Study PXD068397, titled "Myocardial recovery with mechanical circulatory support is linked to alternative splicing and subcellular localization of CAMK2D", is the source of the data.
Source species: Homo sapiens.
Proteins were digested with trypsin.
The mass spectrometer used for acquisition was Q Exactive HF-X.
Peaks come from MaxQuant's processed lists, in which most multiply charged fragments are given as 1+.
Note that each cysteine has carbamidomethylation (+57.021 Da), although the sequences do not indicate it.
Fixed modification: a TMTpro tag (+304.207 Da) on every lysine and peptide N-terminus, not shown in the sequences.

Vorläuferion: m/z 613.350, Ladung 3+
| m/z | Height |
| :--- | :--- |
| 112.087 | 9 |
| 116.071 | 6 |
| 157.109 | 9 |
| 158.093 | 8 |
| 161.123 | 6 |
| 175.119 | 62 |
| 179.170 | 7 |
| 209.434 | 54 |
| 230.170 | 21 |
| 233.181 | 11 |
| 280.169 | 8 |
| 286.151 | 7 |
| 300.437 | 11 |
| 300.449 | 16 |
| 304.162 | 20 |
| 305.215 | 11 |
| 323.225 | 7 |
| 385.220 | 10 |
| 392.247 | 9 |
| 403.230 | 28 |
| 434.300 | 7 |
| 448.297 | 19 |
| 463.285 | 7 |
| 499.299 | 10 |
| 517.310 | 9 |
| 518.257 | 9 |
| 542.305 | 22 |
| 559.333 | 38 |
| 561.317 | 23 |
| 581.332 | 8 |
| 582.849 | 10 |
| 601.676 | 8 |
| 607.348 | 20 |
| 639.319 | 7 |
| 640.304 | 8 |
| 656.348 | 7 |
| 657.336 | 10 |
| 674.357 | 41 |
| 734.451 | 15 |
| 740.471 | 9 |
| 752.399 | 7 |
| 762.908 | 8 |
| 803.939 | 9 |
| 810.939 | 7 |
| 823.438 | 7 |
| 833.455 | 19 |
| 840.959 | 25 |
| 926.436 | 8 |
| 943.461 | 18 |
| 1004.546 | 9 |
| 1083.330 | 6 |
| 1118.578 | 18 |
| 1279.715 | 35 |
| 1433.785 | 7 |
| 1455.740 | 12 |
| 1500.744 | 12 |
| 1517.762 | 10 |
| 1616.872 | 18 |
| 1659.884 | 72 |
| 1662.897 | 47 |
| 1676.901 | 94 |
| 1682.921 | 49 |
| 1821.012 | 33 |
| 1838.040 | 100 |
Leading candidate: SAKPGDDVRER - confident
Mods: only the fixed ones
Bond coverage: 7 of 10
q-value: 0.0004
Protein: Succinyl-CoA:3-ketoacid coenzyme A transferase 1, mitochondrial (OXCT1, P55809)
Protein positions: 294-304
Species: Homo sapiens
Precursor neutral mass: 1837.028 Da
Stretches of unproven order: P4-D6, V8-R9
Peak identities: 112.09 is immonium R-NH3, 157.11 is y1-H2O, 158.09 is y1-NH3, 175.12 is y1, 280.17 is y4(2+), 286.15 is y2-H2O, 304.16 is y2, 305.22 is whole tag, 385.22 is int. VRE, 392.25 is b1, 448.30 is b3(2+), 463.29 is b2, 542.31 is y4-NH3, 559.33 is y4, 582.85 is b6(2+), 607.35 is precursor-H2O(3+), 640.30 is int. PGDDVR, 656.35 is y5-H2O, 657.34 is y5-NH3, 674.36 is y5, 926.44 is y8-NH3, 943.46 is y8, 1279.72 is b7, 1838.04 is precursor